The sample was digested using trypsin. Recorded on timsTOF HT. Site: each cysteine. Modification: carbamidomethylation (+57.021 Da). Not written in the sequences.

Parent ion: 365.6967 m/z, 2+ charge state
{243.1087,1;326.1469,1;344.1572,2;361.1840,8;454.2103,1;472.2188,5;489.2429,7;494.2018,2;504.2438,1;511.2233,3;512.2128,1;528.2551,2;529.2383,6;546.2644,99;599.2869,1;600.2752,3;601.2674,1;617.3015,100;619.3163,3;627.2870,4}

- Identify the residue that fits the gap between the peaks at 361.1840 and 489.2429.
  The residue mass of glutamine (Q) is 128.0586, which matches the gap of 128.0589.

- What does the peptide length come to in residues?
  7 residues long.

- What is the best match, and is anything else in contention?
  1. LAGQGER (0.99)

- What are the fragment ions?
  internal GQG (243.1087); y3-NH3 (344.1572); y3 (361.1840); y4-NH3 (472.2188); y4 (489.2429); y5-H2O (528.2551); y5-NH3 (529.2383); y5 (546.2644); y6-H2O (599.2869); y6-NH3 (600.2752); y6 (617.3015)

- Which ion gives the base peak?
  The ion y6 accounts for m/z 617.3015: the last 6 residues (AGQGER), charge 1+.

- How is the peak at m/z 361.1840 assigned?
  Peak m/z 361.1840 -> y3: the last 3 residues (GER), charge 1+.